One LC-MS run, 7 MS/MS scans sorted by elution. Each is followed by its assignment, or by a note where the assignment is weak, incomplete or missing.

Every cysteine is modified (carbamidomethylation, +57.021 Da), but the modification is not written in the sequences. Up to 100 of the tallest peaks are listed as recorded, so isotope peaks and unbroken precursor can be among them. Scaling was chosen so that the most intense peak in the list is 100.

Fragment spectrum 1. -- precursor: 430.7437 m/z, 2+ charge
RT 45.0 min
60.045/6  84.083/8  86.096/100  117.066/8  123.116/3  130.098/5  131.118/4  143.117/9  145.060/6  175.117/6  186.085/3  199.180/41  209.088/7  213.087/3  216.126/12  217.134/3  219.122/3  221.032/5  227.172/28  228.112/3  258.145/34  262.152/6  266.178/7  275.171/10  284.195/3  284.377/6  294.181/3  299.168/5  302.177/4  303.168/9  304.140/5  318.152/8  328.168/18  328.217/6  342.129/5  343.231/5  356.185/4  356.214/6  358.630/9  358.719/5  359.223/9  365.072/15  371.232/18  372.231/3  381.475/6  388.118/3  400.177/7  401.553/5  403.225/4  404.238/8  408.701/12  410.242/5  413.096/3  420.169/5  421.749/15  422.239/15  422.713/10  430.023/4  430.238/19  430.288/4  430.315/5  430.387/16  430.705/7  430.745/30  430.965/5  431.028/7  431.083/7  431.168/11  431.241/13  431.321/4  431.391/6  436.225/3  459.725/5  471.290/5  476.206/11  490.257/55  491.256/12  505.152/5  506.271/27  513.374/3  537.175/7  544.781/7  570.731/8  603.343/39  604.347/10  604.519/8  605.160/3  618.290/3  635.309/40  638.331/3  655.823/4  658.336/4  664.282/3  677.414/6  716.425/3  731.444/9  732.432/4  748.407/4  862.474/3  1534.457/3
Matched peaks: Imm-L/I 86.096 | y4 490.257 | y5 603.343 | b3 258.145 | precursor^2 430.745 | b4 371.232 | precursor-NH3^2 422.239 | y4 M+1 491.256 | y5 M+1 604.347 | a2 117.066 | a1 60.045 | y1 175.117 | b2 145.060 | a4 343.231 | y6^2 358.719 | y5^2 302.177 | y3 403.225 | y6 716.425 | b4 M+1 372.231 | int GIL 284.195
Hits:
- SGILSLDR (0.95)
Mass error: -4.0 ppm
Bonds covered: 5 of 7
Measured neutral mass: 859.473 Da
Order not shown by the fragments: S1-G2, L6-D7

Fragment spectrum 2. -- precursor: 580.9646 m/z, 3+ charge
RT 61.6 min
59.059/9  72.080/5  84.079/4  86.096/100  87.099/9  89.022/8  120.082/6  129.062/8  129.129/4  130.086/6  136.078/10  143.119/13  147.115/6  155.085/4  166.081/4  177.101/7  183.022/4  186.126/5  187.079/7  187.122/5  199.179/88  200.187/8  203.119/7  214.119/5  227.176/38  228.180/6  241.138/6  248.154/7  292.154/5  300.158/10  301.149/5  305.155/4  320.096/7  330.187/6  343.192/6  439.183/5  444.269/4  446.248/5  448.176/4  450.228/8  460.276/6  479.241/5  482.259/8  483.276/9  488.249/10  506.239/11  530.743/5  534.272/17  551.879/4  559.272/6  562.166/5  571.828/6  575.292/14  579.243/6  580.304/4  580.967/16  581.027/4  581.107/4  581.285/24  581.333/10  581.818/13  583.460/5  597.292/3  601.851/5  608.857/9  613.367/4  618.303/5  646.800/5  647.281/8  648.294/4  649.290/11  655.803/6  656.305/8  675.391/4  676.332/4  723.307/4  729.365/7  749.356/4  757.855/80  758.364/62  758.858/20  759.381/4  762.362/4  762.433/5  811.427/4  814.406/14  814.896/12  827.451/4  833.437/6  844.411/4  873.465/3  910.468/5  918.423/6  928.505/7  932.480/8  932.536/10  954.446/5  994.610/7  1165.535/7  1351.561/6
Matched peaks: Imm-L/I 86.096 | a2 199.179 | y14^2 757.855 | b2 227.176 | y10^2 534.272 | precursor^3 580.967 | y15^2 814.406 | precursor-NH3^3 575.292 | Imm-L/I M+1 87.099 | y4 482.259 | y12^2 M+1 656.305 | y11-NH3 1165.535 | y1 147.115 | b2 M+1 228.180 | y12^2 655.803 | y1-NH3 130.086 | Imm-F 120.082 | y9 954.446 | int GKD 301.149 | y12-H2O^2 646.800 | y14-NH3^2 749.356 | y5 597.292
Hits:
- LIGFQDLGGKDDFSTK (0.99)
Mass error: -0.6 ppm
Bonds covered: 8 of 15
Measured neutral mass: 1739.872 Da
Order not shown by the fragments: G3-F4, Q5-D6, G8-D11, F13-T15

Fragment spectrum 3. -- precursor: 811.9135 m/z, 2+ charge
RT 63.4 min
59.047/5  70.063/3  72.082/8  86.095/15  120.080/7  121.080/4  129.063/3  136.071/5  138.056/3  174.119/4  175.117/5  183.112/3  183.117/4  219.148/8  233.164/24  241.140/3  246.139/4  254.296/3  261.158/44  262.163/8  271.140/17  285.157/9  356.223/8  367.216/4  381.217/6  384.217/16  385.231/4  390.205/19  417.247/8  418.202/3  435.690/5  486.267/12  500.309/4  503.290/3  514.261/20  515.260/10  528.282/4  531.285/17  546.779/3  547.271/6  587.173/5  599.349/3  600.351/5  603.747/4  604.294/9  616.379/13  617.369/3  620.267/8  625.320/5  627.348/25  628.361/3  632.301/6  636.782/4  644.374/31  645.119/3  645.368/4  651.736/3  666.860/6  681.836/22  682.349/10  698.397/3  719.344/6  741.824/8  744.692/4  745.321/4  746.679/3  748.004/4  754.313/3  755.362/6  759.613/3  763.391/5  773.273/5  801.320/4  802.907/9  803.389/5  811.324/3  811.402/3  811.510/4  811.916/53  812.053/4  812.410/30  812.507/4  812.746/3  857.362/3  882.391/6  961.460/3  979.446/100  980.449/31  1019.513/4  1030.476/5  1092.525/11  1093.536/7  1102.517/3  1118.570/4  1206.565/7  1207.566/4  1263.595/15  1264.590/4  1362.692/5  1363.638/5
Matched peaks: y8 979.446 | b2 261.158 | b6 644.374 | y8 M+1 980.449 | b6-NH3 627.348 | a2 233.164 | y12^2 681.836 | b5-NH3 514.261 | y3 390.205 | b5 531.285 | int VGN 271.140 | y11 1263.595 | Imm-L/I 86.095 | a6 616.379 | y9 1092.525 | b5-NH3 M+1 515.260 | precursor-H2O^2 802.907 | y5 604.294 | b4 417.247 | b2 M+1 262.163 | Imm-V 72.082 | y10 1206.565 | y9 M+1 1093.536 | Imm-F 120.080 | y6 719.344 | y13^2 755.362 | y11^2 632.301 | y7 882.391 | y12 1362.692 | precursor-NH3^2 803.389 | y1 175.117 | b9 1019.513 | y11 M+1 1264.590 | b10 1118.570 | y10 M+1 1207.566 | Imm-P 70.063 | int FVGN 418.202
Hits:
- IFVGNLPYDVDSQR (0.99)
Mass error: +1.5 ppm
Bonds covered: 12 of 13
Measured neutral mass: 1621.812 Da
Order not shown by the fragments: S12-Q13

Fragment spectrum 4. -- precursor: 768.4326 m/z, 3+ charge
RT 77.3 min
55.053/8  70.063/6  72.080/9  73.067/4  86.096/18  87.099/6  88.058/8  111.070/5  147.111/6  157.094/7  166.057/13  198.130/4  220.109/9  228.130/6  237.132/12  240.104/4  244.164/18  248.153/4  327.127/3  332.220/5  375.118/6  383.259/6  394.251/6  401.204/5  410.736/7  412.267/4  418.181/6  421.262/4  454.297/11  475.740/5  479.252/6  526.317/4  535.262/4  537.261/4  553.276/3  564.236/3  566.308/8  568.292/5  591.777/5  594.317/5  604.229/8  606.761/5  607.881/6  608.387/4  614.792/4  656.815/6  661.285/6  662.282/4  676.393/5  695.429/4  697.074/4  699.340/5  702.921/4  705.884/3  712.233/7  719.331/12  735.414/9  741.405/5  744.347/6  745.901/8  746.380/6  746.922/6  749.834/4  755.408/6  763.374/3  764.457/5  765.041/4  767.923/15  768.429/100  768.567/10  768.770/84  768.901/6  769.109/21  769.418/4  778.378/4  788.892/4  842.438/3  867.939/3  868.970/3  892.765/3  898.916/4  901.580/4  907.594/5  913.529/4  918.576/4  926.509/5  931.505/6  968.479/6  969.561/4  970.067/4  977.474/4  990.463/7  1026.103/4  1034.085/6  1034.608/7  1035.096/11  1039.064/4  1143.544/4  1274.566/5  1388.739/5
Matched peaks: precursor^3 768.429 | precursor^3 M+1 768.770 | precursor^3 M+2 769.109 | Imm-L/I 86.096 | y2 244.164 | b2 237.132 | y4 454.297 | Imm-V 72.080 | b9 990.463 | b14^2 755.408 | y19^2 1034.085 | Imm-P 70.063 | y11^2 607.881 | b14-H2O^2 746.380 | b4 479.252 | y1 147.111 | y8 907.594 | y11^2 M+1 608.387 | b7 778.378 | y18^2 M+1 970.067 | y6 695.429 | y18^2 969.561 | b16^2 868.970 | int NPD 327.127
Hits:
- VHELNANPDVHGILVQLPLPK (0.99)
Mass error: -1.6 ppm
Bonds covered: 13 of 20
Measured neutral mass: 2302.276 Da
Order not shown by the fragments: V1-H2, N5-N7, P8-D9, H11-I13, P18-L19

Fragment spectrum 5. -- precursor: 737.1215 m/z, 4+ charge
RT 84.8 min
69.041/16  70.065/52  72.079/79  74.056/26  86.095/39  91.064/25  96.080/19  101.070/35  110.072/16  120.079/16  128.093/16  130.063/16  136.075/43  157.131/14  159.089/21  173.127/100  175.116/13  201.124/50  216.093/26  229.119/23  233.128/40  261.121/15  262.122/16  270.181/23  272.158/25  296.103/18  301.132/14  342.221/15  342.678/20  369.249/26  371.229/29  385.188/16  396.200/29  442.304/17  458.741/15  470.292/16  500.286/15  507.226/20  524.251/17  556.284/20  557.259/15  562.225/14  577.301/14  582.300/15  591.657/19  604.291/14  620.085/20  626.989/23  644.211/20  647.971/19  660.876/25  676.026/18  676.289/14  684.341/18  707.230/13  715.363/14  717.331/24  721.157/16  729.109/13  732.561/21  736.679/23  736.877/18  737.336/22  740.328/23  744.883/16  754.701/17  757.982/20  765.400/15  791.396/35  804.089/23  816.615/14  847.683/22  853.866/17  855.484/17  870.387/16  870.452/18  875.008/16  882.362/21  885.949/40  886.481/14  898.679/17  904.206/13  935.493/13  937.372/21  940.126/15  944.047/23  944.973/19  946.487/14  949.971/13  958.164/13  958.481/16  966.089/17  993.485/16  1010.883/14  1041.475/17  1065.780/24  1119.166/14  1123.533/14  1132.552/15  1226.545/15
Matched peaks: Imm-V 72.079 | Imm-P 70.065 | Imm-Y 136.075 | y16^2 885.949 | Imm-L/I 86.095 | Imm-Q 101.070 | int TAV 272.158 | Imm-W 159.089 | b5 556.284 | y4-NH3 507.226 | b6 684.341 | y4 524.251 | y21^3 754.701 | y13^2 744.883 | Imm-F 120.079 | Imm-H 110.072 | y6 765.400 | y8 935.493 | y1 175.116
Hits:
- WGVNVQPYSGSPANFAAYTAVLQPHDR (0.90)
Mass error: +10.6 ppm
Bonds covered: 8 of 26
Measured neutral mass: 2944.457 Da
Order not shown by the fragments: W1-V5, P7-S11, P12-N14, F15-T19, A20-V21, L22-Q23, P24-D26

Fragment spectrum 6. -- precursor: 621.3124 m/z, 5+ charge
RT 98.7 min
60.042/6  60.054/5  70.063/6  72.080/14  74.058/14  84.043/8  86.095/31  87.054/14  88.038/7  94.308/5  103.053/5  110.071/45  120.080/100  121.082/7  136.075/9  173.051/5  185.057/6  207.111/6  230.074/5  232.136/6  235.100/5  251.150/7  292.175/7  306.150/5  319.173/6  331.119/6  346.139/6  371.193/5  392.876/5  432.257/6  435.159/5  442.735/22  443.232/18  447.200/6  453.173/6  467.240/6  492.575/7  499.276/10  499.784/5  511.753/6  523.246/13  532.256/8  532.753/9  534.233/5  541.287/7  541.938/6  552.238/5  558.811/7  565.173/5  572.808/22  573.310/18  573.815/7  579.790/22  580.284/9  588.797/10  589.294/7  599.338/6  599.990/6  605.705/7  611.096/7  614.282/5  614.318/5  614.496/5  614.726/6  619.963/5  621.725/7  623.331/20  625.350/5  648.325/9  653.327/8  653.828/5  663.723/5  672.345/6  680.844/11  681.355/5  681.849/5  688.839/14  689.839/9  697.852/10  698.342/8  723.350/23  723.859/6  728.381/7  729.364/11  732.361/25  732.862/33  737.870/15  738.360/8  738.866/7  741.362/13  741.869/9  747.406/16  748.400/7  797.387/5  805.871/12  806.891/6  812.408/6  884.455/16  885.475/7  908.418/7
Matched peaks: Imm-F 120.080 | Imm-H 110.071 | b14-H2O^2 M+1 732.862 | Imm-L/I 86.095 | b14-H2O^2 732.361 | y10^2 572.808 | y8^2 442.735 | b11-H2O^2 579.790 | y11^2 623.331 | y10^2 M+1 573.310 | y8 884.455 | y7 747.406 | y13^2 737.870 | Imm-N 87.054 | Imm-V 72.080 | b13-H2O^2 688.839 | b14^2 741.362 | b10-H2O^2 523.246 | y12^2 680.844 | y13-NH3^2 729.364 | y9^2 499.276 | b11^2 588.797 | b13^2 697.852 | b14^2 M+1 741.869 | y6 648.325 | b10^2 M+1 532.753 | Imm-E-H2O 84.043 | b12-H2O^2 653.327 | b10^2 532.256 | Imm-D 88.038 | int HI 251.150 | b11^2 M+1 589.294 | y10^2 M+2 573.815 | b9-H2O 908.418 | Imm-F M+1 121.082 | b4 453.173 | y3 319.173 | y4 432.257 | y12-NH3^2 672.345 | y2 232.136 | y11-H2O^2 614.318 | b5-H2O 534.233 | b4-H2O 435.159 | b5 552.238 | b12-H2O^2 M+1 653.828
Hits:
- EGEHVFGVAHIFASFNDTFIHVTDLSGR (0.60)
- EGEHVFGVAHIFASFNDTFLHVTDLSGR (0.30)
These differ only by I and L, which have the same mass.
Measured neutral mass: 3101.526 Da

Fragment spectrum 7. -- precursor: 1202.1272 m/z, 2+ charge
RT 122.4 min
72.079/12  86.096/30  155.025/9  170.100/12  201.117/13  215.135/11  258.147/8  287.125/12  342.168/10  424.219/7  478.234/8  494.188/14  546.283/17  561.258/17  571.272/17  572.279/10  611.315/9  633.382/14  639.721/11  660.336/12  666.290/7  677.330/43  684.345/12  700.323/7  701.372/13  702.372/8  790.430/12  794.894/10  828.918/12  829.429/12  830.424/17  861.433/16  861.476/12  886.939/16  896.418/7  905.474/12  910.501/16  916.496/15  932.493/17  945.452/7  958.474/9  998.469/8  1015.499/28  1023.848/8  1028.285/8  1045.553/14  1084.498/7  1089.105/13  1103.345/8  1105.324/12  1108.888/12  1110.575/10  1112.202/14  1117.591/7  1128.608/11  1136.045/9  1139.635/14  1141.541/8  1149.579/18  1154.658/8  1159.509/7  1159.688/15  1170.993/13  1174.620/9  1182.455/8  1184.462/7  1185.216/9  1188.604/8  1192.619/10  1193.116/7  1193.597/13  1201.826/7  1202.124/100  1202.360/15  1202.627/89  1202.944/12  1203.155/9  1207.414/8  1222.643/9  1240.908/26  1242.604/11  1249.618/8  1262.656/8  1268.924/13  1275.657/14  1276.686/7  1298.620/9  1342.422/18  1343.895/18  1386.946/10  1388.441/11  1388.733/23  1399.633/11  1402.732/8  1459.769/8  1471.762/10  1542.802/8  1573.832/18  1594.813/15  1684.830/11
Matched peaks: precursor^2 1202.124 | precursor^2 M+1 1202.627 | y6 677.330 | Imm-L/I 86.096 | b10 1015.499 | y13 1388.733 | y15 1573.832 | b8 830.424 | b6-H2O 571.272 | y9 932.493 | y5 546.283 | y8 861.433 | y10 1045.553 | y12 1275.657 | precursor-NH3^2 1193.597 | Imm-V 72.079 | b7-H2O 684.345 | b11 1128.608 | y16-NH3 1684.830 | b11-H2O 1110.575 | b6-H2O M+1 572.279 | b14 1471.762 | y11 1174.620 | b15 1542.802 | b10-NH3 998.469 | b3 258.147 | y14 1459.769
Hits:
- LSGETTIQNAITELAAIMGENVK (0.99)
Mass error: +1.5 ppm
Bonds covered: 11 of 22
Measured neutral mass: 2402.240 Da
Order not shown by the fragments: L1-G3, E4-Q8, A16-I17, G19-K23

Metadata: Taxon: Morus alba. Conditions of this sample: material: suspension culture cells; extract: total protein, phenol extraction, tryptic digest; treatment: control (unelicited); time: 72 h. Digestion of the proteins employed trypsin. Fragmentation was carried out by CID, with 6550 iFunnel Q-TOF LC/MS as the instrument.